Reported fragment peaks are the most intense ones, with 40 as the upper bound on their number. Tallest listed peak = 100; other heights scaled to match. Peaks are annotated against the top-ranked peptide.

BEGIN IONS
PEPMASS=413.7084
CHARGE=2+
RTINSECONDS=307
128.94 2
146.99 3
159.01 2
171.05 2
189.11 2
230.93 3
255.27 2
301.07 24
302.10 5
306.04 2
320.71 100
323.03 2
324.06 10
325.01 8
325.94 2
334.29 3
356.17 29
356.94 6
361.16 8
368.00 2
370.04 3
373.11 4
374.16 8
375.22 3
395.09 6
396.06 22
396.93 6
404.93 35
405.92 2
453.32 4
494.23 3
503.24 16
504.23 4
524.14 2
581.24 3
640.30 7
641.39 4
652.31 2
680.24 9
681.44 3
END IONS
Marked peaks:
| m/z | ion |
|---|---|
| 146.99 | y1 |
| 159.01 | a2 |
| 306.04 | b3-H2O |
| 320.71 | y6^2 |
| 324.06 | b3 |
| 356.17 | y7^2 or y4-H2O |
| 374.16 | y4 |
| 404.93 | p-H2O^2 |
| 503.24 | y5 |
| 504.23 | y5 13C |
| 524.14 | b5 |
| 581.24 | b6 |
| 640.30 | y6 |
| 641.39 | y6 13C |
| 680.24 | b7 |
First choice: DAHEAGVK, almost certain
Calculated monoisotopic mass: 825.3981 Da
Precursor error: +5.0 ppm
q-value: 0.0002
Organism: Acidithiobacillus caldus
Measured neutral mass: 825.402 Da
Residues whose order the peaks leave open: D1-A2

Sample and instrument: organism=Acidithiobacillus caldus. Sample details: strain: DSM 8584; genome: GCF_000175575.2; setting: axenic continuous culture, 38 °C; medium: Mackintosh basal salt medium with 5 mM potassium tetrathionate, pH 2.0. The sample was digested using trypsin. Fragmentation: CID; instrument: LTQ Orbitrap Elite. Fragment masses are of low resolution, good to about 0.5 m/z.